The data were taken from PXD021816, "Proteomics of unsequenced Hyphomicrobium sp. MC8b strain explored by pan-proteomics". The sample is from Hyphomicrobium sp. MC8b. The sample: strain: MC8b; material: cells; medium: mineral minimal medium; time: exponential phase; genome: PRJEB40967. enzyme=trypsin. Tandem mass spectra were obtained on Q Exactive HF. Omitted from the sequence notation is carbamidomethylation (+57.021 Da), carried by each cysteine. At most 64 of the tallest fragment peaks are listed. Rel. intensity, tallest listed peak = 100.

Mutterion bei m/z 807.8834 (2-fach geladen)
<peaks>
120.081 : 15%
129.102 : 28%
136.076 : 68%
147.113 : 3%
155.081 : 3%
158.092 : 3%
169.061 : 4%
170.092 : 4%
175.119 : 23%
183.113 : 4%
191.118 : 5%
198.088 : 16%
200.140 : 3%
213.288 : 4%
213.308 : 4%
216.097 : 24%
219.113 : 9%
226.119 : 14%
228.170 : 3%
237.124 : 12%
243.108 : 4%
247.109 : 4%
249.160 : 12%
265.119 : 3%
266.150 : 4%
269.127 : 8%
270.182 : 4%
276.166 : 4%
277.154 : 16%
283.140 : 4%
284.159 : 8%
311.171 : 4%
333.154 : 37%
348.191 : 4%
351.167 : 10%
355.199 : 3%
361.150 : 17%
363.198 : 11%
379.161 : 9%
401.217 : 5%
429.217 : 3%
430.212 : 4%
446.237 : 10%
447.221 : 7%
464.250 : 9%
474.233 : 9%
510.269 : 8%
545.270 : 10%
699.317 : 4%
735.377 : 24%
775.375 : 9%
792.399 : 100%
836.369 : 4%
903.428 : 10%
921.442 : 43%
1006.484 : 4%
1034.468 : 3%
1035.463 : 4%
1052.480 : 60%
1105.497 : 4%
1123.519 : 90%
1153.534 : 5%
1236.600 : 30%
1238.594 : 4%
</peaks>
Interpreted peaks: 792.399: y7; 1123.519: y10; 136.076: immonium Y; 1052.480: y9; 921.442: y8; 1236.600: y11; 735.377: y6; 216.097: b3; 175.119: y1; 361.150: b4-H2O; 198.088: b3-H2O; 277.154: int. YL; 120.081: immonium F; 226.119: int. PQ; 237.124: int. TY-CO; 249.160: int. YL-CO; 363.198: y3; 351.167: a4; 545.270: b6-H2O; 903.428: y8-H2O; 775.375: y7-NH3; 474.233: b5-H2O; 379.161: b4; 510.269: y4; 348.191: int. YLA; 276.166: y2; 283.140: int. GPQ; 1105.497: b11; 1035.463: y9-NH3; 247.109: int. TY-H2O; 265.119: int. TY; 1034.468: y9-H2O; 155.081: int. GP; 158.092: y1-NH3
Candidate peptides: {"GGTYLAMEGPQFSTR": 0.99}
Modifications: none | Calculated mass: 1613.7508 Da | Precursor error: +0.9 ppm | Intensity explained: 77% | Bonds covered: 11 of 14 | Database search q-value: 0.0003 | Measured neutral mass: 1613.752 Da